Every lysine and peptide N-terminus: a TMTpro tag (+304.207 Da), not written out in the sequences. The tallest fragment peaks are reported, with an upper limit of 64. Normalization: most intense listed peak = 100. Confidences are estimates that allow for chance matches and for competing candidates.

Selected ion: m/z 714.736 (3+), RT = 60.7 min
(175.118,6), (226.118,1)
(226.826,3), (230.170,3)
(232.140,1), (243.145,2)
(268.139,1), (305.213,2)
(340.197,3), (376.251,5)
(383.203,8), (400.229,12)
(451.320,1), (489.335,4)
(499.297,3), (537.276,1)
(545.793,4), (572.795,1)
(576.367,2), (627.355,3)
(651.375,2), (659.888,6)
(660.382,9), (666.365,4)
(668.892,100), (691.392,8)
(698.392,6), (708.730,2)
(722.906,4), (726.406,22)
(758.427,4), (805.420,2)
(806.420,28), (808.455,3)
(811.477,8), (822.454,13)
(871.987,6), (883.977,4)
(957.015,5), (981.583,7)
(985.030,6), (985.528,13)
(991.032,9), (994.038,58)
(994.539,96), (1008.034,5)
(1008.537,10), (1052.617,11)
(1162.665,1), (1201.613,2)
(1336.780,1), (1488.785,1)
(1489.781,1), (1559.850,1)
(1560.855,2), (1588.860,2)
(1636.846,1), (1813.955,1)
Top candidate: ALSDDQRAGILAQVPAGR
Confidence in the match: 0.99
Mods: only the fixed ones | Calculated mass: 2141.1878 Da | Matched intensity: 55% | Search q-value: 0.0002 | Neutral mass: 2141.186 Da
Peak annotations: 668.89 y_13^2, 806.42 b_5, 726.41 y_14^2, 822.45 b_13^2, 400.23 y_4, 1052.62 y_11, 660.38 y_13-NH3^2, 383.20 y_4-NH3, 691.39 b_4, 811.48 y_8, 981.58 y_10, 698.39 y_7, 175.12 y_1, 871.99 b_14^2, 376.25 b_1, 489.34 b_2, 758.43 b_12^2, 883.98 y_17^2, 666.37 b_10^2, 545.79 b_7^2, 722.91 b_11^2, 499.30 y_5, 627.36 y_6, 1201.61 b_9-NH3, 576.37 b_3, 708.73 parent-H2O^3, 305.21 intact tag, 226.12 int(PAG), 572.80 b_8-NH3^2, 1636.85 y_16-NH3, 1336.78 y_13, 537.28 b_7-NH3^2, 232.14 y_2

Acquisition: Proteins were cut into peptides with trypsin. Source instrument: Orbitrap Fusion Lumos.